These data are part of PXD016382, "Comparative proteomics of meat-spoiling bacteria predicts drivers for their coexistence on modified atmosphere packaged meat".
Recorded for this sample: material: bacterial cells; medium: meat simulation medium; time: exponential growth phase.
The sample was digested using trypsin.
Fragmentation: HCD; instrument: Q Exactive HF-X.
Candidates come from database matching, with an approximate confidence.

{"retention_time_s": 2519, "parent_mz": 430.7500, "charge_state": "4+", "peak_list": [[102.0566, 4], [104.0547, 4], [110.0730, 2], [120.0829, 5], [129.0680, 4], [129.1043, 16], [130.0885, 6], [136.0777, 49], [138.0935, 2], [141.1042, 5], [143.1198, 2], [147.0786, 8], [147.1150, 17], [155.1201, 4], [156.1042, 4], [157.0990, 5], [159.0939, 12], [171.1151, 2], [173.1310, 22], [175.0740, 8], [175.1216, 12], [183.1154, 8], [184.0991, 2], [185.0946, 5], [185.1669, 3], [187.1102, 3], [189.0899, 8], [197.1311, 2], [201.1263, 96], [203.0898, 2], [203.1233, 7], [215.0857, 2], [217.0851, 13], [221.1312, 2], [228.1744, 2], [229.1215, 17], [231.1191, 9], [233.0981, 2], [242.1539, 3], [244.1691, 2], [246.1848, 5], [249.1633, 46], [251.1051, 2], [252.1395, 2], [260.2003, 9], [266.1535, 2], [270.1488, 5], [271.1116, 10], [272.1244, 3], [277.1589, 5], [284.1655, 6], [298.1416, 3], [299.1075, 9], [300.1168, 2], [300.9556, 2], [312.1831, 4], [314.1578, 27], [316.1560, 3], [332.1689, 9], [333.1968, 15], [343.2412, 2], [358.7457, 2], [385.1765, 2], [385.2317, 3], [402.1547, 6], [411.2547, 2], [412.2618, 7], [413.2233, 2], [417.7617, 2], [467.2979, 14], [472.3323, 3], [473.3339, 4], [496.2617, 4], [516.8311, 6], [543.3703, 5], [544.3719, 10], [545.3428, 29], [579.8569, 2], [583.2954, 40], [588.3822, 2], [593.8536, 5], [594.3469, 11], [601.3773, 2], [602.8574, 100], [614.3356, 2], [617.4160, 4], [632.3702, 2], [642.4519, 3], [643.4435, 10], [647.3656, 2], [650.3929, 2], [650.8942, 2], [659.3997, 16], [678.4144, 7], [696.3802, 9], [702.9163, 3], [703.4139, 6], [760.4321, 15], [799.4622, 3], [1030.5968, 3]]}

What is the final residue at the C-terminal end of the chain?
R = arginine.

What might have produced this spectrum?
DLSSIN(+0.98)GVVRPGIVHR
Probability correct: 99%

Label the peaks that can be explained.
m/z 110.0730: immonium H
m/z 175.1216: y1
m/z 201.1263: a2
m/z 229.1215: b2
m/z 298.1416: b3-18
m/z 312.1831: y2
m/z 316.1560: b3
m/z 385.1765: b4-18
m/z 411.2547: y3
m/z 417.7617: y7^2+
m/z 467.2979: y8^2+
m/z 516.8311: y9^2+
m/z 545.3428: y10^2+
m/z 594.3469: y11-17^2+
m/z 602.8574: y11^2+
m/z 659.3997: y12^2+
m/z 678.4144: y6
m/z 702.9163: y13^2+